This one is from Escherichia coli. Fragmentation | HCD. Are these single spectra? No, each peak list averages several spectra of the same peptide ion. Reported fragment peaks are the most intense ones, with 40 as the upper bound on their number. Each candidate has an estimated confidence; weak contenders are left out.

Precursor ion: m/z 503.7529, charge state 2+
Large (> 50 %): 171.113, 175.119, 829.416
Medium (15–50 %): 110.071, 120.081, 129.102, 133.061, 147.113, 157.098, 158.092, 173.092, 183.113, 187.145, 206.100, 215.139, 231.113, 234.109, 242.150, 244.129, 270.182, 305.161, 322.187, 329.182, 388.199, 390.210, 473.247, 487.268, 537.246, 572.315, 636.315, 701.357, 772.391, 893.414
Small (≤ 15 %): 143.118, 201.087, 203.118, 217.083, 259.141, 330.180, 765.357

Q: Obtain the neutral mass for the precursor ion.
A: By the relation M = (m/z − 1.00728) × 2, M is 1005.491 Da.

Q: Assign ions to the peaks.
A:
* 175.119 = y(1)
* 829.416 = y(8)-CH4SO
* 171.113 = b(2)
* 572.315 = y(5)-CH4SO
* 893.414 = y(8)
* 701.357 = y(6)-CH4SO
* 158.092 = y(1)-NH3
* 473.247 = y(4)-CH4SO
* 772.391 = y(7)-CH4SO
* 537.246 = y(4)
* 390.210 = y(3)
* 636.315 = y(5)
* 242.150 = b(3)
* 765.357 = y(6)
* 143.118 = a(2)

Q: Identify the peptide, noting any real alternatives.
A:
- LGAEVM(ox)SQR [very high, 99%]